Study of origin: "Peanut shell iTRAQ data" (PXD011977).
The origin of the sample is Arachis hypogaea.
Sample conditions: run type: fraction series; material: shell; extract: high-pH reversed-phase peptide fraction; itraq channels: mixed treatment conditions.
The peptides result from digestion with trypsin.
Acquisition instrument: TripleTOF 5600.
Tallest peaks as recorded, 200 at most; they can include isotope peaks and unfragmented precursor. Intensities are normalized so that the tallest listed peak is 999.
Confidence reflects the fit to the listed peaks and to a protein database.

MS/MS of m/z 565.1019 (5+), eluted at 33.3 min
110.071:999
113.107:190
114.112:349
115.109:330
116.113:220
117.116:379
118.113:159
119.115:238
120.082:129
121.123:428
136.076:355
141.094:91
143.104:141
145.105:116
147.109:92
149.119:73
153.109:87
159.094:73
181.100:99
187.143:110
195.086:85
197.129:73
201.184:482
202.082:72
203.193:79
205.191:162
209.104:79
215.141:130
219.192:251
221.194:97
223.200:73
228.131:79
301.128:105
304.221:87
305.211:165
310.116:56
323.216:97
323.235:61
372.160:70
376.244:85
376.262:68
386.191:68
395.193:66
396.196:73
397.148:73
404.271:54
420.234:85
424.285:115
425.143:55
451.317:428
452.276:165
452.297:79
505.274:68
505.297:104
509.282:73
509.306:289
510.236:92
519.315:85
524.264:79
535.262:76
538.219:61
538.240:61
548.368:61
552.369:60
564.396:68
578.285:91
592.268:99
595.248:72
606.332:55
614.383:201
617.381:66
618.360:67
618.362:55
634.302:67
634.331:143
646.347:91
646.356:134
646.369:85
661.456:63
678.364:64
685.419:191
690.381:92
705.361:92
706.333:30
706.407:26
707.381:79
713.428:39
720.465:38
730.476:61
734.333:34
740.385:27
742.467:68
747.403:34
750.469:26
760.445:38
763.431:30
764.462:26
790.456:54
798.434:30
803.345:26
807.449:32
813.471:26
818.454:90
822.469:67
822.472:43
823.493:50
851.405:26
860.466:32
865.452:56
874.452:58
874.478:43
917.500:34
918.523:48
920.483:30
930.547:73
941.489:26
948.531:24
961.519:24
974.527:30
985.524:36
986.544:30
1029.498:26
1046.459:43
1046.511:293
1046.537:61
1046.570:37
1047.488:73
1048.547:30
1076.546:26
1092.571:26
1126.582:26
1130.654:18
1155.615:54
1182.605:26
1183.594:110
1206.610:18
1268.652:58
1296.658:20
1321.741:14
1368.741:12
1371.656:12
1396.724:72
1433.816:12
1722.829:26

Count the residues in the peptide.
Peptide length = 19 residues.

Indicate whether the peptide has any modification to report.
Modified: yes (an iTRAQ 8-plex tag on the N-terminus and an iTRAQ 8-plex tag on K19).

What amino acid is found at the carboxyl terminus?
K, lysine.

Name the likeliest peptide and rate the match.
[iTRAQ8plex]-FGHIDGDHLTLLNVYHAYK[iTRAQ8plex]
Match confidence: almost certain

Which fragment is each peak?
451.317 y1
614.383 y2
685.419 y3
822.472 y4
985.524 y5
763.431 y10^2
509.282 y10^3
974.527 y14^2
452.276 b1
509.306 b2
646.356 b3
874.478 b5
1046.511 b7
1183.594 b8
592.268 b8^2
395.193 b8^3
1296.658 b9
860.466 b13-H2O^2
424.285 a1
618.362 a3
1268.652 a9
310.116 internal GDH
372.160 internal YHA
425.143 internal DGDH
110.071 immonium H
136.076 immonium Y
305.211 intact tag
113.107 tag reporter
114.112 tag reporter
115.109 tag reporter
116.113 tag reporter
117.116 tag reporter
118.113 tag reporter
119.115 tag reporter
986.544 y5 isotope

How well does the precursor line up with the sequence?
With a calculated m/z of 565.1107, the error comes to -15.6 ppm.

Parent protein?
RNA helicase (Ahy_B07g086463, A0A444YA51), residues 544 to 562; it is shared, with other genes numbering 3.